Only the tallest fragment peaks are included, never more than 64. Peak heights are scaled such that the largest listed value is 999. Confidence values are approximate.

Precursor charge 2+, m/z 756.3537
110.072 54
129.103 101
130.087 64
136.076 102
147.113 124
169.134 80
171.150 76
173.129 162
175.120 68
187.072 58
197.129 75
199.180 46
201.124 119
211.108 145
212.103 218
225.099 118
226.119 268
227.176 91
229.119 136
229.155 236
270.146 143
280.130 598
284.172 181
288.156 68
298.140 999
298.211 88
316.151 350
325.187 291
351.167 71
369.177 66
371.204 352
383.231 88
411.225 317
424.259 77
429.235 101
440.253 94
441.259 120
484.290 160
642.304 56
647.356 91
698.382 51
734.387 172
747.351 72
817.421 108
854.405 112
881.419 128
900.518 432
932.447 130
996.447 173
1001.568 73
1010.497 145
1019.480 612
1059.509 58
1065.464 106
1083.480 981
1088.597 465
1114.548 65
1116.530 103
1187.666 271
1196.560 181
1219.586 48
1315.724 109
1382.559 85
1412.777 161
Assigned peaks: {"147.113": "y1 +K", "284.172": "y2 +H", "371.204": "y3 +S", "484.290": "y4 +L", "647.356": "y5 +Y", "734.387": "y6 +S", "881.419": "y7 +M[+15.9949]", "996.447": "y8 +D", "1083.480": "y9 +S", "1196.560": "y10 +I", "642.304": "y11++ +S", "229.119": "b2 +[+27.9949]-IS", "316.151": "b3 +S", "429.235": "b4 +I", "129.103": "y1-H2O", "130.087": "y1-NH3", "817.421": "y7-CH4SO", "932.447": "y8-CH4SO", "1019.480": "y9-CH4SO", "1065.464": "y9-H2O", "211.108": "b2-H2O", "298.140": "b3-H2O", "411.225": "b4-H2O", "201.124": "a2", "288.156": "a3", "747.351": "parent-H2O++", "225.099": "SH internal", "110.072": "imm. H", "136.076": "imm. Y"}
Peptide matches: {"[+27.9949]-ISSISDM[+15.9949]SYLSHK": "80%", "IS[+27.9949]SISDM[+15.9949]SYLSHK": "5%"}
Observed mass: 1510.693 Da

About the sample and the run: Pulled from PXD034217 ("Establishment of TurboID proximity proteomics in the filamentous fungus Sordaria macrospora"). Biological source: Sordaria macrospora. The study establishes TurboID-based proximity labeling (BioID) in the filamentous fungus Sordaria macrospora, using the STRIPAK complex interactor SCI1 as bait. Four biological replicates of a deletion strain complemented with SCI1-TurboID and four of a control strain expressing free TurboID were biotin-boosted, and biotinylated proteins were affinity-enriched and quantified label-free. Sample conditions: material: mycelium; medium: Sordaria Westergaard's medium with 50 nM biotin and 40 mg/L arginine; time: 4 days growth; treatment: biotin boost 10 µM, 30 min; extract: biotin affinity purification (Strep-Tactin). The sample was digested using trypsin. Recorded on Q Exactive HF. Fragment peaks have been charge-reduced to 1+ wherever their charge could be determined.